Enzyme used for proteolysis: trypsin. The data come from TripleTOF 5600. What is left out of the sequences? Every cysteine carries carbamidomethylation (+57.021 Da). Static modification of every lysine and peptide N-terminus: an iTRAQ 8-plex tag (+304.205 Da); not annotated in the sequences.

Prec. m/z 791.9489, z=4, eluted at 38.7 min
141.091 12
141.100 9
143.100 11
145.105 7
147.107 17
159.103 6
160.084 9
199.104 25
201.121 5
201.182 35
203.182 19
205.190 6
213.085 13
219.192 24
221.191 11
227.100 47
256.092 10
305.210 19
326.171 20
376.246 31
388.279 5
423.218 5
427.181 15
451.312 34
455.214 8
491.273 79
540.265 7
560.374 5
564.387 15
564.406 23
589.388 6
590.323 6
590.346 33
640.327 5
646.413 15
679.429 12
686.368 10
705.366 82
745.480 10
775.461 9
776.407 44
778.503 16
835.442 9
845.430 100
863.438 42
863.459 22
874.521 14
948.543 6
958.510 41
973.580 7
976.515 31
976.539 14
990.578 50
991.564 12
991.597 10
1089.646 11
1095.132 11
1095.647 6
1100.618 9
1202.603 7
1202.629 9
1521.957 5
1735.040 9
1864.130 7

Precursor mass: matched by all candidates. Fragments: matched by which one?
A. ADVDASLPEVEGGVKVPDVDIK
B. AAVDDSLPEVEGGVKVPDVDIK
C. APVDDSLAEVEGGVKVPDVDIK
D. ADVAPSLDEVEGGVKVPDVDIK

A, sequence ADVDASLPEVEGGVKVPDVDIK. Matching b and y ions: 18 for A, 15 for B, 11 for C and 13 for D.

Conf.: 99%
Matched peaks: int SL at 201.121 | int PD at 213.085 | int PE at 227.100 | cleaved tag at 305.210 | int PEV at 326.171 | b1 at 376.246 | int PDVD at 427.181 | y1 at 451.312 | int PEVE at 455.214 | b2 at 491.273 | int PDVDI at 540.265 | y2 at 564.406 | b3 at 590.346 | int GGVK at 646.413 | y3 at 679.429 | b4 at 705.366 | b5 at 776.407 | y4 at 778.503 | a6 at 835.442 | b6-H2O at 845.430 | b6 at 863.438 | b7-H2O at 958.510 | y13-NH3++ at 973.580 | b7 at 976.515 | y6 at 990.578 | y7 at 1089.646 | y15++ at 1095.132 | b9 at 1202.629 | y8 at 1521.957 | y11 at 1735.040 | y12 at 1864.130